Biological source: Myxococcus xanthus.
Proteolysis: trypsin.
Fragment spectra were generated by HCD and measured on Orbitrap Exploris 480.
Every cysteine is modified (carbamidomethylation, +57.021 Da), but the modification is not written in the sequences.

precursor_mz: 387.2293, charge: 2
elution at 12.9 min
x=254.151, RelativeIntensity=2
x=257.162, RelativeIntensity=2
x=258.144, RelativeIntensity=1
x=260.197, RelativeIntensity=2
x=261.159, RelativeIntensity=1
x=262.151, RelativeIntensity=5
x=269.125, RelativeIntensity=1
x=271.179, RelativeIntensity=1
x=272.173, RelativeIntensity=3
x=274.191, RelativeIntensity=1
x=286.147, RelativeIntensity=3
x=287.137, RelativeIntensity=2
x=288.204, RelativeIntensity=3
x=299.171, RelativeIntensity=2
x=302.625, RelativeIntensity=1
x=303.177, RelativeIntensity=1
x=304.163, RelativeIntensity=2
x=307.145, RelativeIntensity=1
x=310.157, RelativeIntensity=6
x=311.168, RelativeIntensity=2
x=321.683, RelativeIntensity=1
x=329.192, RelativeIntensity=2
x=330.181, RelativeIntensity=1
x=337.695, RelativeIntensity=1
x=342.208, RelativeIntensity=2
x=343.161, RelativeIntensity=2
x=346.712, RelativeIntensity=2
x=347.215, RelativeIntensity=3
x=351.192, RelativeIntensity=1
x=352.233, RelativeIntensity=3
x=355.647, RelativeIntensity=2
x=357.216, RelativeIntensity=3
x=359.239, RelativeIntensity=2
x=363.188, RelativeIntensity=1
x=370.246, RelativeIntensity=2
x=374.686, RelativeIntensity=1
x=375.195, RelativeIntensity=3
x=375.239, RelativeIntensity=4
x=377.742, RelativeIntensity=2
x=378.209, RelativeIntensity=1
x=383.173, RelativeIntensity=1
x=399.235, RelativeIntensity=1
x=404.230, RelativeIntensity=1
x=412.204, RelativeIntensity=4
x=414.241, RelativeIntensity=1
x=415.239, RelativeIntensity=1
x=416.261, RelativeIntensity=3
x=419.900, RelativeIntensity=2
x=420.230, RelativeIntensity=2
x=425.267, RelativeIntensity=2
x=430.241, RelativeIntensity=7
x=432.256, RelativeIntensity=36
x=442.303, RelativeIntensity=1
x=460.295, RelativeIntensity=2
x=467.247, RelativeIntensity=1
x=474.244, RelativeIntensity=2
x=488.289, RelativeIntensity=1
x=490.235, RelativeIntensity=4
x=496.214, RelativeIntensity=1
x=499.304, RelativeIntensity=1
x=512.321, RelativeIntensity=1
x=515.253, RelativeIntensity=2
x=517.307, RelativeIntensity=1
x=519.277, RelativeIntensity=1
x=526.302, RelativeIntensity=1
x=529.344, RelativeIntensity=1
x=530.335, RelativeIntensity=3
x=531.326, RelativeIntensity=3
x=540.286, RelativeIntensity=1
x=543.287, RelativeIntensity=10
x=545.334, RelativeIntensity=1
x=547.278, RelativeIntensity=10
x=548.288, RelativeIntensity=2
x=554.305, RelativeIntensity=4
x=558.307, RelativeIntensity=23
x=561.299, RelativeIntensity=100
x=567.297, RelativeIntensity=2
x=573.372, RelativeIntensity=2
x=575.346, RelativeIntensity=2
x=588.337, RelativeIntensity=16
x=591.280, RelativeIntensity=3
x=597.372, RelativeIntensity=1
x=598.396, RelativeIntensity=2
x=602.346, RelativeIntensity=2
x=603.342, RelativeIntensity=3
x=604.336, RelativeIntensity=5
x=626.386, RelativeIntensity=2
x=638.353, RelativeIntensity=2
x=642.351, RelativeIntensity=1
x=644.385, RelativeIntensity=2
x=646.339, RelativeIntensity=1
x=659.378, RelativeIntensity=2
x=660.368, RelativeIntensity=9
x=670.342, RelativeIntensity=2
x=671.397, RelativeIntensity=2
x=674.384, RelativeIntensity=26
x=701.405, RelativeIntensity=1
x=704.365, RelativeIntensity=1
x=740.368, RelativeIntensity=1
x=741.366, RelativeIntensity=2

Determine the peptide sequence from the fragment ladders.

Given a precursor m/z of 387.2293 and a charge of 2+, the neutral mass equals 772.444 Da.

The y ions, taken from the C-terminus, build up from water plus a proton (19.018):
y2 262.151: +243.133 = tentatively D + K, or R + S, order unknown
y3 375.239: +113.088 = L/I
y4 432.256: +57.017 = G
y5 561.299: +129.043 = E
y6 674.384: +113.085 = L/I
Remaining mass between the last y ion and MH+: 99.07 = V

These steps get as far as VLEGL[gap 243.133], leaving the gaps open. I and L are not distinguished.

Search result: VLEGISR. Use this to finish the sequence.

The gap of 243.133 is SR, calculated 243.133.
The peptide's calculated mass is 772.444 Da.

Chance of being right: 0.95
Fragment ions: 258.144 internal-GIS; 262.151 y2; 337.695 y6^2; 375.239 y3; 432.256 y4; 543.287 y5-18; 561.299 y5; 674.384 y6